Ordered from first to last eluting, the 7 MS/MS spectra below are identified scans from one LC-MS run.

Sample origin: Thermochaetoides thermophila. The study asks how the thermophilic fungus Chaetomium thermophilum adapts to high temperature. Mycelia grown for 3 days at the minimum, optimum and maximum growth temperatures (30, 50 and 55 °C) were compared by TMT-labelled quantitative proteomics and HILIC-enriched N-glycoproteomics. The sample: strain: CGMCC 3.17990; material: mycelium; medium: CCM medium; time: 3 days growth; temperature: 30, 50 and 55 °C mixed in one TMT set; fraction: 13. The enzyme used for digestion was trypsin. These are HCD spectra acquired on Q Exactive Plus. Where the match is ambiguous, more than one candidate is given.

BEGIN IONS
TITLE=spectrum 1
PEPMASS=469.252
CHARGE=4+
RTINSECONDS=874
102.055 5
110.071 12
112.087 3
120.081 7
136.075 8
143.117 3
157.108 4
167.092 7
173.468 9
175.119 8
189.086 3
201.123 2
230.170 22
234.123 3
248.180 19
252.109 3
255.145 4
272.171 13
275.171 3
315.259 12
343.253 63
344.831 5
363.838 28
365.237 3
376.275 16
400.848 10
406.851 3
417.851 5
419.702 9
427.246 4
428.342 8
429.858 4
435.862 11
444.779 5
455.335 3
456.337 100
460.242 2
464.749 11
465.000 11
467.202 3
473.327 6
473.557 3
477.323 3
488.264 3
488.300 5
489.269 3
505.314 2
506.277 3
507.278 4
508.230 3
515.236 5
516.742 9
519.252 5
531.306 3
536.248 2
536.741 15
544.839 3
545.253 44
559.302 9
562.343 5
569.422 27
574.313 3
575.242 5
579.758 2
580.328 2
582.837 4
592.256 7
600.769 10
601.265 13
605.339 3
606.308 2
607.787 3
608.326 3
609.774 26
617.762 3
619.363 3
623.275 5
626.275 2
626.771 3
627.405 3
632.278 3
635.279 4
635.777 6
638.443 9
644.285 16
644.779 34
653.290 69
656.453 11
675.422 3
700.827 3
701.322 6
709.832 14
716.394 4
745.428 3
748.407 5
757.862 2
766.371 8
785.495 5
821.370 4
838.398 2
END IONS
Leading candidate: (+229.16)-LLLSEGH(+57.02)SC(+57.02)YRPR (90%)
Share of listed intensity explained: 74%
Backbone bonds with an ion: 9 of 12
Source protein: 40S ribosomal protein S6 (CTHT_0005340, G0RY43)
Matched peaks: y(1) 175.119 | y(2) 272.171 | y(6) 838.398 | y(6)++ 419.702 | y(7)++ 516.742 | y(7)+++ 344.831 | y(8)++ 545.253 | y(8)+++ 363.838 | y(9)++ 609.774 | y(9)+++ 406.851 | y(10)++ 653.290 | y(10)+++ 435.862 | y(11)++ 709.832 | y(11)+++ 473.557 | y(12)++ 766.371 | b(1) 343.253 | b(2) 456.337 | b(3) 569.422 | b(4) 656.453 | b(5) 785.495 | y(1)-H2O 157.108 | y(2)-NH3 255.145 | y(4)-NH3 574.313 | y(6)-NH3 821.370 | y(7)-NH3++ 508.230 | y(8)-H2O++ 536.248 | y(8)-NH3++ 536.741 | y(9)-H2O++ 600.769 | y(9)-NH3++ 601.265 | y(10)-H2O++ 644.285 | y(10)-NH3++ 644.779 | y(11)-H2O++ 700.827 | y(11)-NH3++ 701.322 | y(12)-NH3++ 757.862 | b(4)-H2O 638.443 | a(1) 315.259 | a(2) 428.342 | parent-H2O++++ 464.749 | parent-NH3++++ 465.000 | int LS 201.123 | int GH(+57.02) 252.109 | imm(E) 102.055 | imm(H) 110.071 | imm(R-NH3) 112.087 | imm(Y) 136.075 | whole tag 230.170

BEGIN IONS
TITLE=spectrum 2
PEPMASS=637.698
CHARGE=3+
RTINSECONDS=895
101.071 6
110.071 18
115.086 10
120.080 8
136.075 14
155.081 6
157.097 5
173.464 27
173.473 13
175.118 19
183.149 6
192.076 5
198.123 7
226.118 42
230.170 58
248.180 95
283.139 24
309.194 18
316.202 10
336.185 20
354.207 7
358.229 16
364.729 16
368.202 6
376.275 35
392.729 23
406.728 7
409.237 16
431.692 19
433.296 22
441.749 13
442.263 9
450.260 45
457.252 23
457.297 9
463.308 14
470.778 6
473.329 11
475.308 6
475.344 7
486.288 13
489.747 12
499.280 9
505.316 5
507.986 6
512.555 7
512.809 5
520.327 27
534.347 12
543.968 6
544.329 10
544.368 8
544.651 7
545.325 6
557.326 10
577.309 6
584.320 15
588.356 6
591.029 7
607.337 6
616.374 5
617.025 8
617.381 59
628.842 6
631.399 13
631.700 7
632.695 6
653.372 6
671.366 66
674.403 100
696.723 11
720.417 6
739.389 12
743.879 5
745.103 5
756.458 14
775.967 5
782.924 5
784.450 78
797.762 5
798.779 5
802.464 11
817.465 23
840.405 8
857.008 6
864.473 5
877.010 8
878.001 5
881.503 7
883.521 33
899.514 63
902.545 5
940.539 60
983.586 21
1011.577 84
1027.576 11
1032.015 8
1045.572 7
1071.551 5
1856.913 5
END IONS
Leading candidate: (+229.16)-QQANLVGAPQGPSGK(+229.16) isolated at M+1 (99%)
Share of listed intensity explained: 57%
Backbone bonds with an ion: 14 of 14
Source protein: Putative SAC3 family protein (CTHT_0066750, G0SGL4)
Matched peaks: y(1) 376.275 | y(2) 433.296 | y(3) 520.327 | y(4) 617.381 | y(4)++ 309.194 | y(5) 674.403 | y(6) 802.464 | y(7) 899.514 | y(7)++ 450.260 | y(9) 1027.576 | b(1) 358.229 | b(2) 486.288 | b(3) 557.326 | b(4) 671.366 | b(5) 784.450 | b(6) 883.521 | b(7) 940.539 | b(8) 1011.577 | y(6)-H2O++ 392.729 | y(7)-H2O 881.503 | y(7)-NH3++ 441.749 | a(5) 756.458 | a(8) 983.586 | int GP 155.081 | int VG 157.097 | int PQ-CO 198.123 | int PQ 226.118 | int PQG 283.139 | imm(Q) 101.071 | whole tag 230.170

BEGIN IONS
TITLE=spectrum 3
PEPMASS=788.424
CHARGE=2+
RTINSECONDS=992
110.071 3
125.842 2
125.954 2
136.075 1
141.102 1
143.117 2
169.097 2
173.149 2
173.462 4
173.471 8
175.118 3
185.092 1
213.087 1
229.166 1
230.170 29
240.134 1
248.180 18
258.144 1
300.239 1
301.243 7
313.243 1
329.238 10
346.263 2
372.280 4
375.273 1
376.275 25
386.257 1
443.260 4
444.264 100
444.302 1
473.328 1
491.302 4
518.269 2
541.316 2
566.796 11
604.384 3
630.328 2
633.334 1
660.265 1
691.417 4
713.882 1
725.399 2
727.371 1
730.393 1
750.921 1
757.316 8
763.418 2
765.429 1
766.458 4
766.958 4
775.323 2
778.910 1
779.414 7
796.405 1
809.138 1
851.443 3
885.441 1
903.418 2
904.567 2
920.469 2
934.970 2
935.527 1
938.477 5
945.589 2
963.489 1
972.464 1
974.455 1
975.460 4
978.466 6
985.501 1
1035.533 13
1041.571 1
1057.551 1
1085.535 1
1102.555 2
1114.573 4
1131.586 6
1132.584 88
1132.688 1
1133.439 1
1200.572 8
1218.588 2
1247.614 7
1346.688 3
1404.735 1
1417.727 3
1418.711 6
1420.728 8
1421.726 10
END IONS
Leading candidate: (+229.16)-VDPPSC(+57.02)SLDK(+229.16) (99%)
Share of listed intensity explained: 67%
Backbone bonds with an ion: 9 of 9
Source protein: Putative cell wall protein (CTHT_0072510, G0SFX7)
Matched peaks: y(1) 376.275 | y(2) 491.302 | y(3) 604.384 | y(4) 691.417 | y(5) 851.443 | y(6) 938.477 | y(7) 1035.533 | y(7)++ 518.269 | y(8) 1132.584 | y(8)++ 566.796 | y(9) 1247.614 | b(1) 329.238 | b(2) 444.264 | b(3) 541.316 | b(5) 725.399 | b(7) 972.464 | b(9) 1200.572 | y(6)-H2O 920.469 | y(8)-H2O 1114.573 | a(1) 301.243 | parent-H2O++ 779.414 | int PS 185.092 | int DP 213.087 | int PSC(+57.02)SLD 660.265 | whole tag 230.170

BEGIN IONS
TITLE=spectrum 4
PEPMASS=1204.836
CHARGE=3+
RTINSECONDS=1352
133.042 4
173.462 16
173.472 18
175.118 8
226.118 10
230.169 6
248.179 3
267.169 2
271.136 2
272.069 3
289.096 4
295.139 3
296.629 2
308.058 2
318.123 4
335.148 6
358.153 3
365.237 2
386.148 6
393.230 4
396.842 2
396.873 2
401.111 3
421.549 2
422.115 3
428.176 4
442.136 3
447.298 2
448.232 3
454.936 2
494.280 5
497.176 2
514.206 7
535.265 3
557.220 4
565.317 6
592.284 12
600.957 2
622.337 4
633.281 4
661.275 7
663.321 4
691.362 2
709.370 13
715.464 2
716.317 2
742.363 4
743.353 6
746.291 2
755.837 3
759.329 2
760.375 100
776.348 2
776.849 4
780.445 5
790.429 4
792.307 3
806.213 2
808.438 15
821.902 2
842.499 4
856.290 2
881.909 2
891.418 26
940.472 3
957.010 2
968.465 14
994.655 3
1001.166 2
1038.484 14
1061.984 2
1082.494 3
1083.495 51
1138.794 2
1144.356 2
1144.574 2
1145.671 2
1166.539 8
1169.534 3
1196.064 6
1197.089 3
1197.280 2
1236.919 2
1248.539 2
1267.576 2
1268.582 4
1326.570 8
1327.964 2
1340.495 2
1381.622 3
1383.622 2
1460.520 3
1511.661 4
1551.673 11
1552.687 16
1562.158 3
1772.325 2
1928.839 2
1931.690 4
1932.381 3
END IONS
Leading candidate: (+229.16)-YTAGSVC(+57.02)DPSNEEC(+57.02)C(+57.02)TPQC(+57.02)QFMPAGSIC(+57.02)R isolated at M+1 (98%)
Share of listed intensity explained: 71%
Backbone bonds with an ion: 22 of 28
Source protein: Disintegrin and metalloproteinase domain-containing protein B (CTHT_0004400, G0RZW0)
Matched peaks: y(1) 175.118 | y(2) 335.148 | y(3) 448.232 | y(4) 535.265 | y(5) 592.284 | y(6) 663.321 | y(7) 760.375 | y(8) 891.418 | y(9) 1038.484 | y(10) 1166.539 | y(11) 1326.570 | y(13) 1551.673 | y(13)++ 776.348 | b(1) 393.230 | b(2) 494.280 | b(3) 565.317 | b(4) 622.337 | b(5) 709.370 | b(6) 808.438 | b(7) 968.465 | b(8) 1083.495 | b(10) 1267.576 | b(11) 1381.622 | y(2)-NH3 318.123 | y(7)-H2O 742.363 | y(7)-NH3 743.353 | b(5)-H2O 691.362 | b(6)-H2O 790.429 | a(1) 365.237 | a(6) 780.445 | a(7) 940.472 | int PQ 226.118 | int QC(+57.02) 289.096 | int PQC(+57.02) 386.148 | int C(+57.02)C(+57.02)T 422.115 | int PSNE 428.176 | int PQC(+57.02)Q 514.206 | int PSNEE 557.220 | int PQC(+57.02)QF 661.275 | imm(C(cam)) 133.042 | whole tag 230.169 | y(13)++ M+1 776.849 | b(10) M+1 1268.582 | y(13) M+1 1552.687

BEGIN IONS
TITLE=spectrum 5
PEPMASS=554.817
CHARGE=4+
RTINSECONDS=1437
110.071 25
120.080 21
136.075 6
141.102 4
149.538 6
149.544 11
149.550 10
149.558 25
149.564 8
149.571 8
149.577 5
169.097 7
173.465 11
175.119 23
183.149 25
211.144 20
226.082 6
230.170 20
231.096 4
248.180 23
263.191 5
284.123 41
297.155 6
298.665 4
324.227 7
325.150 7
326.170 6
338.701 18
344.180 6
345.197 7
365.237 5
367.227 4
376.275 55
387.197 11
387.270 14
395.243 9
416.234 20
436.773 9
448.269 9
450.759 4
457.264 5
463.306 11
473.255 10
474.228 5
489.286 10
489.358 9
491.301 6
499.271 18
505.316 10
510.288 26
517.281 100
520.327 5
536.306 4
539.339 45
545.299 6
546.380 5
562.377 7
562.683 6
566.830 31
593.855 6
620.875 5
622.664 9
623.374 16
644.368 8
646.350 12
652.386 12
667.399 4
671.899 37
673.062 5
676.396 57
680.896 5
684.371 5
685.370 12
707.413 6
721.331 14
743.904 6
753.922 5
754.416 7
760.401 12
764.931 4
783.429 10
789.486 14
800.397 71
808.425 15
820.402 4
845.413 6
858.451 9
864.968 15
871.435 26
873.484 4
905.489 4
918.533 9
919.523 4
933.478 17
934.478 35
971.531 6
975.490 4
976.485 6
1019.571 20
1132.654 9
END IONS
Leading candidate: (+229.16)-DATPADAPIITEIHYK(+229.16) isolated at M+3 (90%)
Share of listed intensity explained: 59%
Backbone bonds with an ion: 13 of 15
Source protein: N-acetyltransferase-like protein (CTHT_0055410, G0SC02)
Matched peaks: y(1) 376.275 | y(2) 539.339 | y(3) 676.396 | y(3)++ 338.701 | y(4) 789.486 | y(4)++ 395.243 | y(6) 1019.571 | y(6)++ 510.288 | y(7) 1132.654 | y(7)++ 566.830 | y(8)++ 623.374 | y(9)++ 671.899 | y(9)+++ 448.269 | y(10)++ 707.413 | y(11)++ 764.931 | b(1) 345.197 | b(2) 416.234 | b(3) 517.281 | b(5) 685.370 | b(6) 800.397 | b(7) 871.435 | y(5)-H2O++ 450.759 | b(3)-H2O 499.271 | a(3) 489.286 | int PA-CO 141.102 | int PA 169.097 | int PI-CO 183.149 | int PI 211.144 | int TE 231.096 | int PAD 284.123 | int PII 324.227 | int ITE-H2O 326.170 | int ITE 344.180 | int IITE 457.264 | int PIITEI 667.399 | imm(H) 110.071 | imm(Y) 136.075 | whole tag 230.170

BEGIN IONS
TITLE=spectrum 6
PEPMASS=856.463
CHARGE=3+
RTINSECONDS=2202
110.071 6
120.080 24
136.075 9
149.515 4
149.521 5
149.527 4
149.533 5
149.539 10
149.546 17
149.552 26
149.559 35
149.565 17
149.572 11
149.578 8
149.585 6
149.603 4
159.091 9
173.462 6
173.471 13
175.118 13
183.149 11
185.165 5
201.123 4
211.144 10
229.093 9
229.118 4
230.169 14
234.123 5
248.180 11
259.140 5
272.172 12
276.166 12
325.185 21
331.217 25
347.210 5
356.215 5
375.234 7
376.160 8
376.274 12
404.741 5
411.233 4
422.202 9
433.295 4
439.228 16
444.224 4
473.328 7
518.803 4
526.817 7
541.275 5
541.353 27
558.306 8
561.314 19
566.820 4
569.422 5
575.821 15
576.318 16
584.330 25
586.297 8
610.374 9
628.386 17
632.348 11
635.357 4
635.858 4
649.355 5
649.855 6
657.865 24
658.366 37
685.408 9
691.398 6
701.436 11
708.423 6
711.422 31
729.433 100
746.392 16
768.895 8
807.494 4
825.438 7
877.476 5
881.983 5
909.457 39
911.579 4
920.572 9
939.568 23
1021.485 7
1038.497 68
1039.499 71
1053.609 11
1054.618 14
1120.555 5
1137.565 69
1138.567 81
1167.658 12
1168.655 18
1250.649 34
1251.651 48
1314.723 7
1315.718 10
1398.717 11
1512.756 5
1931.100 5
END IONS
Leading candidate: (+229.16)-TPLSTPLNNFLVEYNAWVTR isolated at M+3 (99%)
Share of listed intensity explained: 65%
Backbone bonds with an ion: 17 of 19
Source protein: Methyltransferase domain-containing protein (CTHT_0068510, G0SH32)
Matched peaks: y(1) 175.118 | y(2) 276.166 | y(3) 375.234 | y(4) 561.314 | y(5) 632.348 | y(6) 746.392 | y(7) 909.457 | y(8) 1038.497 | y(9) 1137.565 | y(10) 1250.649 | b(1) 331.217 | b(3) 541.353 | b(4) 628.386 | b(5) 729.433 | b(7) 939.568 | b(8) 1053.609 | b(9) 1167.658 | b(10) 1314.723 | y(2)-NH3 259.140 | b(4)-H2O 610.374 | b(5)-H2O 711.422 | a(5) 701.436 | a(7) 911.579 | int PL-CO 183.149 | int LS 201.123 | int PL 211.144 | int NN 229.093 | int VE 229.118 | int PLN 325.185 | int NNF 376.160 | int PLNN 439.228 | int PLNNF 586.297 | imm(F) 120.080 | imm(Y) 136.075 | imm(W) 159.091 | whole tag 230.169 | y(8) M+1 1039.499 | b(8) M+1 1054.618 | y(9) M+1 1138.567 | b(9) M+1 1168.655 | y(10) M+1 1251.651 | b(10) M+1 1315.718

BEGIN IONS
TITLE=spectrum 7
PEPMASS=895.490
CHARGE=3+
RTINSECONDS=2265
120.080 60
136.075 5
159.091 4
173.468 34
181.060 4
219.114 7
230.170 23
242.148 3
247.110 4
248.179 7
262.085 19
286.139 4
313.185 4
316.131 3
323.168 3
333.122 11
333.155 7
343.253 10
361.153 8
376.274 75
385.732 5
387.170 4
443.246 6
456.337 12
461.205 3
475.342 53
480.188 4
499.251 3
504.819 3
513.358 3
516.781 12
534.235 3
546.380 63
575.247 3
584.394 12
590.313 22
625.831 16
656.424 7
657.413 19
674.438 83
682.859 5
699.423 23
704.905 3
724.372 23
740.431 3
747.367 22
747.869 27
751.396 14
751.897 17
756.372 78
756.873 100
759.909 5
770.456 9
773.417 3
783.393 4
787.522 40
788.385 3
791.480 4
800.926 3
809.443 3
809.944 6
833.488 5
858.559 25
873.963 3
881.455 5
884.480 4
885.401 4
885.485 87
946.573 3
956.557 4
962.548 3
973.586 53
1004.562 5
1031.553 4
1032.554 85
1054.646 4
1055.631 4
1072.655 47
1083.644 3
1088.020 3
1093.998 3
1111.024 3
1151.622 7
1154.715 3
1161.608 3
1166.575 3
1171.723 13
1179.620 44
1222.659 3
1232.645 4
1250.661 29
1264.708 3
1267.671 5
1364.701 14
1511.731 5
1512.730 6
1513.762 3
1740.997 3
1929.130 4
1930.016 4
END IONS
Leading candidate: (+229.16)-IIGADADFFANM(+15.99)VVDAIQAVK(+229.16) isolated at M+2 (99%)
Share of listed intensity explained: 65%
Backbone bonds with an ion: 20 of 20
Source protein: T-complex protein 1 subunit alpha (CTHT_0036130, G0S7A2)
Matched peaks: y(1) 376.274 | y(2) 475.342 | y(3) 546.380 | y(4) 674.438 | y(5) 787.522 | y(6) 858.559 | y(7) 973.586 | y(8) 1072.655 | y(9) 1171.723 | b(1) 343.253 | b(2) 456.337 | b(3) 513.358 | b(4) 584.394 | b(5) 699.423 | b(6) 770.456 | b(7) 885.485 | b(8) 1032.554 | b(9) 1179.620 | b(10) 1250.661 | b(11) 1364.701 | b(12) 1511.731 | y(4)-H2O 656.424 | y(4)-NH3 657.413 | y(7)-NH3 956.557 | y(8)-H2O 1054.646 | y(8)-NH3 1055.631 | b(9)-H2O 1161.608 | b(10)-H2O 1232.645 | a(8) 1004.562 | a(9) 1151.622 | a(10) 1222.659 | int FA 219.114 | int IQ 242.148 | int M(+15.99)V 247.110 | int NM(+15.99) 262.085 | int VDA 286.139 | int AIQ 313.185 | int ANM(+15.99) 333.122 | int FAN 333.155 | int NM(+15.99)V 361.153 | int M(+15.99)VVD 461.205 | int FANM(+15.99) 480.188 | imm(F) 120.080 | whole tag 230.170 | b(12) M+1 1512.730